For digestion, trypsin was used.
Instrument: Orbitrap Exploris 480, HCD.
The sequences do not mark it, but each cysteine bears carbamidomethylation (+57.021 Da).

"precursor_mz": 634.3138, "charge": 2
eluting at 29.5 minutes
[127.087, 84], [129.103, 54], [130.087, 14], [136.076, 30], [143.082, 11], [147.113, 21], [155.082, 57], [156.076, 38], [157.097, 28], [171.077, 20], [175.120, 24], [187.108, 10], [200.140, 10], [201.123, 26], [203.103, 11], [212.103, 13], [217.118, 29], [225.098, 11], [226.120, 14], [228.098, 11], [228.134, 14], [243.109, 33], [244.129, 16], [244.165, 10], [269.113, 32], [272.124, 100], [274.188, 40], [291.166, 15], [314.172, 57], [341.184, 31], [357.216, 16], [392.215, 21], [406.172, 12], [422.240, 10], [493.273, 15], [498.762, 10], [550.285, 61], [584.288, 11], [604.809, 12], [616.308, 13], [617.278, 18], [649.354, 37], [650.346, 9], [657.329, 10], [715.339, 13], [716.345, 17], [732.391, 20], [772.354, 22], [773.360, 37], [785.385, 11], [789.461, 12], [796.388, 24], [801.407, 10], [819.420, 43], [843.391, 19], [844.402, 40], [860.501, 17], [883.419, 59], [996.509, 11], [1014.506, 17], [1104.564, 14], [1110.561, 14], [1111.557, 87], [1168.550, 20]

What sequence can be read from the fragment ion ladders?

The precursor at m/z 634.3138 with charge 2+ has a neutral mass of 1266.613 Da.

y series, C-terminal end first, starting from the mass of water plus a proton (19.018):
y1 147.113: +128.095 = K
y3 291.166: +144.053 = a mass that would fit G + S
y4 392.215: +101.049 = T
y6 550.285: +158.070 = a mass that would fit A + S, or G + T
y7 649.354: +99.069 = V
y8 796.388: +147.034 = M(+15.99)
y9 883.419: +87.031 = S
y10 996.509: +113.090 = L/I
y12 1168.550: +172.041 = a mass that would fit D + G
Intact peptide (MH+) less the final y ion: 99.07 = V

The b series goes from the N-terminus, and its starting value is a proton (1.007):
b? 157.097: +156.090 = a mass that would fit R, or G + V
b? 272.124: +115.027 = D

Between the cleavages of b 157.097 and y 1168.550, by the precursor mass: 57.02 = G

These singly charged ions give only part of the sequence: VGDLSM(ox)V<gap 158.070>T<gap 144.053>K. L stands for leucine or isoleucine, which have the same mass.

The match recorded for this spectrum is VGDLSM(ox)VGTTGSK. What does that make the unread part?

GT weighs 158.069, for the gap of 158.070.
GS weighs 144.053, for the gap of 144.053.
Calculated mass 1266.613 Da; observed 1266.613 Da.

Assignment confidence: 0.99
Fragment assignments: 272.124 (b3) | 550.285 (y6) | 883.419 (y9) | 129.103 (a2) | 819.420 (y9-CH4SO) | 649.354 (y7) | 217.118 (y2-NH3) | 157.097 (b2) | 796.388 (y8) | 147.113 (y1) | 392.215 (y4) | 732.391 (y8-CH4SO) | 1168.550 (y12) | 244.129 (a3) | 291.166 (y3) | 130.087 (y1-NH3) | 996.509 (y10) | 498.762 (y10++)